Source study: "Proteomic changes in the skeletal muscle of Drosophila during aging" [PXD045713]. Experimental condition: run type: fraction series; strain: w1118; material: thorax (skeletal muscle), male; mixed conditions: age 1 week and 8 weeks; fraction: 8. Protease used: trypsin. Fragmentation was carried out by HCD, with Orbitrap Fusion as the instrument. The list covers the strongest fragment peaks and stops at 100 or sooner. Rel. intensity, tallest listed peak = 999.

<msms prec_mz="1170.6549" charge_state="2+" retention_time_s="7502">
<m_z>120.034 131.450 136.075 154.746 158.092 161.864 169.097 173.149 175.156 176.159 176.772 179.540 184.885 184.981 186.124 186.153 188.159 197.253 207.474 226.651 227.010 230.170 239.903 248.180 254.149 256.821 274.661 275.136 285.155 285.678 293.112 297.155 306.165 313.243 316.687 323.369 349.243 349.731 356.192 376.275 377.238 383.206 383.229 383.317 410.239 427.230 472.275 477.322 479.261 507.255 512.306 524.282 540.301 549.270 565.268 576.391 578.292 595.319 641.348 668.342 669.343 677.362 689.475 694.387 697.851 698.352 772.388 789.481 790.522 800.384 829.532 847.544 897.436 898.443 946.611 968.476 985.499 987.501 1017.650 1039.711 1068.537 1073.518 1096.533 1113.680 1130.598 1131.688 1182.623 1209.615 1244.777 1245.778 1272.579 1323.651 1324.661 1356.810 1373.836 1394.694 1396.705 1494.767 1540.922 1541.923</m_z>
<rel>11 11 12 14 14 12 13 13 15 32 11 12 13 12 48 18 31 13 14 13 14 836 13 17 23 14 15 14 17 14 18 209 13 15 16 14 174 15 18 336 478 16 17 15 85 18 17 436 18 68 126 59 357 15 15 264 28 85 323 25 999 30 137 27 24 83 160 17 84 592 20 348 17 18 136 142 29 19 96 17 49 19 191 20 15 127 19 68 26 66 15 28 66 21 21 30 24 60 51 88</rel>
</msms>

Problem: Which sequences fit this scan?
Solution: (+229.16)-FYEMPAQLNAVGTLVTK(+229.16)
Confidence in the match: very strong, 99%

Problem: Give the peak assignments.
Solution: 136.075 (imm Y) | 169.097 (internal PA) | 230.170 (tag ion) | 285.155 (internal NAV) | 293.112 (internal YE) | 297.155 (internal PAQ) | 349.243 (a1) | 356.192 (internal QLN) | 376.275 (y1) | 377.238 (b1) | 410.239 (internal PAQL) | 427.230 (internal AQLN) | 477.322 (y2) | 512.306 (a2) | 524.282 (internal PAQLN) | 540.301 (b2) | 576.391 (y3) | 595.319 (internal PAQLNA) | 641.348 (a3) | 669.343 (b3) | 689.475 (y4) | 772.388 (a4) | 790.522 (y5) | 800.384 (b4) | 829.532 (y6-H2O) | 847.544 (y6) | 897.436 (b5) | 898.443 (b5 isotope) | 946.611 (y7) | 968.476 (b6) | 1017.650 (y8) | 1068.537 (a7) | 1096.533 (b7) | 1113.680 (y9-H2O) | 1131.688 (y9) | 1209.615 (b8) | 1244.777 (y10) | 1323.651 (b9) | 1394.694 (b10) | 1540.922 (y13) | 1541.923 (y13 isotope)

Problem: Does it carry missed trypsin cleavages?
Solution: Missed cleavages: none.

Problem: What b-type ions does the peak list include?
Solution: b1, b2, b3, b4, b5, b6, b7, b8, b9 and b10.

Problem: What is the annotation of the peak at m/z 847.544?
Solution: The signal at m/z 847.544 corresponds to y6, namely the last 6 residues (GTLVTK), charge 1+.

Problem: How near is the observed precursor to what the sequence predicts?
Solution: -0.5 ppm, based on a calculated m/z of 1170.6555.